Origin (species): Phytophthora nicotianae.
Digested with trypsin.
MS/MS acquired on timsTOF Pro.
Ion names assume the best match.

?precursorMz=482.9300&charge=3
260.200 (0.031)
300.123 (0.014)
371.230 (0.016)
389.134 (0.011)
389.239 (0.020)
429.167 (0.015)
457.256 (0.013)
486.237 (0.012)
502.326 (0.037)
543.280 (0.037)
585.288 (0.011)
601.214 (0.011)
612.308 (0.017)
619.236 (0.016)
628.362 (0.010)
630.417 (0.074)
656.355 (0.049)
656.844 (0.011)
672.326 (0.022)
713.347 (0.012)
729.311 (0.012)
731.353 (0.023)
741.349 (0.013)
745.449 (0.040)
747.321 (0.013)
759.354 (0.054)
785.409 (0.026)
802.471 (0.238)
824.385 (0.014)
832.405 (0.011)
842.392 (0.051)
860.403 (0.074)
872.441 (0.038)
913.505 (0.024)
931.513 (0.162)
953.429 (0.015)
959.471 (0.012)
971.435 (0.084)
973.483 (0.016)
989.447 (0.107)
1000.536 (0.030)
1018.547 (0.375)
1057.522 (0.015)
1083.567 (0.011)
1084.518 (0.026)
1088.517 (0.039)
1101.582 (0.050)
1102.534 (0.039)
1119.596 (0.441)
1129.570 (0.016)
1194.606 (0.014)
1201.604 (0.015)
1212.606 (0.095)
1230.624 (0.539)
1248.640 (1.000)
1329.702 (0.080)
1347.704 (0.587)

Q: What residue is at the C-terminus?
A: It is lysine (K).

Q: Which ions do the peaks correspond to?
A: 260.200 (y2 +IK), 389.239 (y3 +E), 502.326 (y4 +L), 630.417 (y5 +K), 745.449 (y6 +D), 802.471 (y7 +G), 931.513 (y8 +E), 1018.547 (y9 +S), 1119.596 (y10 +T), 1248.640 (y11 +E), 1347.704 (y12 +V), 371.230 (y3-H2O), 913.505 (y8-H2O), 457.256 (y8-H2O++), 1000.536 (y9-H2O), 1101.582 (y10-H2O), 1230.624 (y11-H2O), 1329.702 (y12-H2O), 585.288 (b11-H2O++), 389.134 (int SEGD)

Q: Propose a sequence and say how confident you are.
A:
1. VVETSEGDKLEIK (almost certain, 99%)

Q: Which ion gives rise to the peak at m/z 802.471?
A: That peak, m/z 802.471, is y7: the last 7 residues (GDKLEIK), charge 1+.

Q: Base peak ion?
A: At m/z 1248.640 the ion is y11, which denotes the last 11 residues (ETSEGDKLEIK), charge 1+.

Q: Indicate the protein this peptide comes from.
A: EF-hand domain-containing protein (AM587_10015771, A0A0W8DWC5), residues 463 to 475 (not unique: other genes encoding it, 2).